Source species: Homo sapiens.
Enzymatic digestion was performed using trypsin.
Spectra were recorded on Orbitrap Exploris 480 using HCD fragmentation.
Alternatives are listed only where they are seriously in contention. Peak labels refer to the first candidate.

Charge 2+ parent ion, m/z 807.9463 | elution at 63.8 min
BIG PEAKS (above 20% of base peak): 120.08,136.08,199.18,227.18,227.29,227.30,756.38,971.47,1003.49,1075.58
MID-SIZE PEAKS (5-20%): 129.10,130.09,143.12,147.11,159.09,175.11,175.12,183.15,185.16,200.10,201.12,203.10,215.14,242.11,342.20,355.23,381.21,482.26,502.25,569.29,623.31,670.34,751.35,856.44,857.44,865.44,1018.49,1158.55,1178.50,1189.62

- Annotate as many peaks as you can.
  - 199.18: a2+
- 1075.58: y10+
- 227.18: b2+
- 120.08: immonium F
- 130.09: y1-NH3+
- 147.11: y1+
- 201.12: y2-NH3+
- 1189.62: y11+
- 623.31: y6+
- 355.23: b3+
- 129.10: y1-H2O+
- 865.44: y8+

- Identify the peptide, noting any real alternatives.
  LLQANPILESFGNAK
Certainty: high, 99%
Not ruled out: none

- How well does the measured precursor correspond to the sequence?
  Compared with the calculated m/z (807.9461), the error amounts to +0.2 ppm.

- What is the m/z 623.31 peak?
  m/z 623.31 is labelled y6+, which refers to the last 6 residues (SFGNAK), charge 1+.

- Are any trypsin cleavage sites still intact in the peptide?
  No missed sites.